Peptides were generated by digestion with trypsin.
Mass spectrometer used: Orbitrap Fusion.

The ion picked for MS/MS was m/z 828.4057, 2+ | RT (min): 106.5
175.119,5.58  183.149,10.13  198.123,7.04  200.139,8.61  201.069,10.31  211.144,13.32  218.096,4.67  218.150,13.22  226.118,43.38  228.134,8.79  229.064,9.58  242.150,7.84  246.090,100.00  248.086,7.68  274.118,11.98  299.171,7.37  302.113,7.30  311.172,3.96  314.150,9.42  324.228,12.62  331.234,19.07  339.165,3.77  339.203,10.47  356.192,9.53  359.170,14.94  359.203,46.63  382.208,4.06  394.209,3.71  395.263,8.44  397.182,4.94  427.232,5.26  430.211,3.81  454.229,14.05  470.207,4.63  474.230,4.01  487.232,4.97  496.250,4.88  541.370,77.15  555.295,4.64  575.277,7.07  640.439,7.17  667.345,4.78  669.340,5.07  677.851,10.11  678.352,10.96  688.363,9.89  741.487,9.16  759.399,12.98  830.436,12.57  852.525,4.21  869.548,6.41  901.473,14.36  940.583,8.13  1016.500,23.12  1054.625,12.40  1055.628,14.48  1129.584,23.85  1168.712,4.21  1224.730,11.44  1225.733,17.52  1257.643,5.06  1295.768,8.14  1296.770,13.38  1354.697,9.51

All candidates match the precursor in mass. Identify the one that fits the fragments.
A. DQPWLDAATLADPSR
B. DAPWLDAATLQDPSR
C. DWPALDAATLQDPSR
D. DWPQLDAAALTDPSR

D: DWPQLDAAALTDPSR.

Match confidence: 0.99
Identified fragments: 359.203 -> y3, 1129.584 -> y11, 1016.500 -> y10, 901.473 -> y9, 454.229 -> internal-PQLD, 759.399 -> y7, 830.436 -> y8, 274.118 -> a2, 678.352 -> y13++ isotope, 339.203 -> internal-PQL, 677.851 -> y13++, 688.363 -> y6, 1354.697 -> y13, 302.113 -> b2, 575.277 -> y5, 175.119 -> y1, 669.340 -> y13-NH3++, 1257.643 -> y12, 474.230 -> y4
Probable second peptide in the scan: MNIAGLNAQTVPILAK (2+), giving 218.150 -> y2, 246.090 -> b2, 331.234 -> y3, 430.211 -> b4, 487.232 -> b5, 541.370 -> y5, 640.439 -> y6, 741.487 -> y7, 869.548 -> y8, 940.583 -> y9, 1054.625 -> y10, 1224.730 -> y12, 1295.768 -> y13